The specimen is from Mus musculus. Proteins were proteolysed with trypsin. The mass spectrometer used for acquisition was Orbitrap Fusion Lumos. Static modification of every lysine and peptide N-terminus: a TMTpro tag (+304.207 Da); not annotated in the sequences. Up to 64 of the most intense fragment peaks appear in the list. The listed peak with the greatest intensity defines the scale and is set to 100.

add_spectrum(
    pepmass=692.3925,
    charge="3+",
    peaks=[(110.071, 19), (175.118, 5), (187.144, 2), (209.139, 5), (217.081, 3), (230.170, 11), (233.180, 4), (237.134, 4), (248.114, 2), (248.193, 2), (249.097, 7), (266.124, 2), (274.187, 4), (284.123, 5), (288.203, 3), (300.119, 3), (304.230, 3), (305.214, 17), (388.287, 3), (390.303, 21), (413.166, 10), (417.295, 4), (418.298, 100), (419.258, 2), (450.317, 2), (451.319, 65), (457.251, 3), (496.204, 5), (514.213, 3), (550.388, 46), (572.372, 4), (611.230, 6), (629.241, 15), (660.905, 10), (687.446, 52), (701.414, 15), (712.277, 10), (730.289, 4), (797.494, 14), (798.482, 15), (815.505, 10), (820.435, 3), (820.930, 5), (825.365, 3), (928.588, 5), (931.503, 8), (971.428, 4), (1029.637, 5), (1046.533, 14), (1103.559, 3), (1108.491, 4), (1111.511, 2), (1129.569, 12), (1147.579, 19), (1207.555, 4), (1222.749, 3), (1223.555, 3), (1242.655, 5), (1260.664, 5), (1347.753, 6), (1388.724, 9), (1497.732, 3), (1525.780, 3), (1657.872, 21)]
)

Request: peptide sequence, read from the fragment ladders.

Precursor m/z = 692.3925, charge = 3+, neutral mass = 2074.156 Da.

With water plus a proton (19.018) as the starting point, the y ladder from the C-terminus reads:
y1 451.319: +432.301 = K(+304.21)
y2 550.388: +99.069 = V
y3 687.446: +137.058 = H
y4 815.505: +128.059 = Q
y5 928.588: +113.083 = L/I
y6 1029.637: +101.049 = T
y(n) 1657.872: +628.235 = an unread stretch
From: last y ion; to: whole peptide (MH+); difference: 417.29 = L/I with the terminal +304.21

b series, N-terminal residue first, counted from a proton (1.007):
b1 418.298: +417.291 = L/I with the terminal +304.21
b3 572.372: +154.074 = possibly G + P (order not shown)
b4 701.414: +129.042 = E
b6 931.503: +230.089 = possibly E + T, or M + V (order not shown)
b7 1046.533: +115.030 = D
b8 1147.579: +101.046 = T
b9 1260.664: +113.085 = L/I
b10 1388.724: +128.060 = Q
b11 1525.780: +137.056 = H
Gap between the last b ion and the whole peptide (MH+, less water): 531.37 = possibly K(+304.21) + V (order not shown)

Partial sequence: L<gap 154.074>E<gap 230.089>DTLQHVK. Leu and Ile weigh the same, so both are written L.

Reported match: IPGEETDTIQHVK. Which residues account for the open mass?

Gap 154.074 -> PG (154.074)
Gap 230.089 -> ET (230.090)
The whole peptide comes to 2074.156 Da, against 2074.156 measured.

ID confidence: firm
Annotated peaks: 110.071 is imm(H); 209.139 is int(HV-CO); 217.081 is int(TD); 237.134 is int(HV); 266.124 is int(QH); 284.123 is int(PGE); 305.214 is tag ion; 390.303 is a1+; 413.166 is int(PGEE); 418.298 is b1+; 451.319 is y1+; 514.213 is int(PGEET); 550.388 is y2+; 572.372 is b3+; 629.241 is int(PGEETD); 687.446 is y3+; 701.414 is b4+; 797.494 is y4-H2O+; 798.482 is y4-NH3+; 815.505 is y4+; 820.435 is y12-H2O++; 820.930 is y12-NH3++; 928.588 is y5+; 931.503 is b6+; 1029.637 is y6+; 1046.533 is b7+; 1129.569 is b8-H2O+; 1147.579 is b8+; 1242.655 is b9-H2O+; 1260.664 is b9+; 1388.724 is b10+; 1525.780 is b11+; 1657.872 is y12+